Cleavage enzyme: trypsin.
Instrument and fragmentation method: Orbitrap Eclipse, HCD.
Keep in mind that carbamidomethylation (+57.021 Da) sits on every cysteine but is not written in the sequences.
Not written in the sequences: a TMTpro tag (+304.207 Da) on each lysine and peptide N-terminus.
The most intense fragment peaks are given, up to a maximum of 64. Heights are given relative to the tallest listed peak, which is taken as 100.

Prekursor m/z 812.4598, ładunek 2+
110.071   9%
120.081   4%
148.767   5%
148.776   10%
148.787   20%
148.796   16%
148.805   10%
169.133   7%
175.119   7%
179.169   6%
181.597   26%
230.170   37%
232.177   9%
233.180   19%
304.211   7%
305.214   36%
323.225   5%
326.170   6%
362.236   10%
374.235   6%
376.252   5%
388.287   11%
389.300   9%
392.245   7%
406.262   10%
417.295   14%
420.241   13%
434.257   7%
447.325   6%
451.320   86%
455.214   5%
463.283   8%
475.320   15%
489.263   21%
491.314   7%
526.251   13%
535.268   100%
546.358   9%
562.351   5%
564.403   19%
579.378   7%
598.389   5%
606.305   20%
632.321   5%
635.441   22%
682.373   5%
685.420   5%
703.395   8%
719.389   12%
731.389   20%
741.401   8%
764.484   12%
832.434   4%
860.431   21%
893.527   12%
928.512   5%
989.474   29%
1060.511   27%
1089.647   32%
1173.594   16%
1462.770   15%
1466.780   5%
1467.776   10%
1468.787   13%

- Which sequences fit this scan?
  S(+27.99)DPVEEAIK [85%]

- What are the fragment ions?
  y(1) (451.320), y(2) (564.403), y(3) (635.441), y(4) (764.484), y(5) (893.527), y(7) (1089.647), b(1) (420.241), b(2) (535.268), b(3) (632.321), b(4) (731.389), b(5) (860.431), b(6) (989.474), b(7) (1060.511), b(8) (1173.594), y(4)-NH3^2+ (374.235), a(1) (392.245), a(4) (703.395), a(5) (832.434), internal PVE (326.170), internal PVEE (455.214), internal PVEEA (526.251), tag ion (305.214)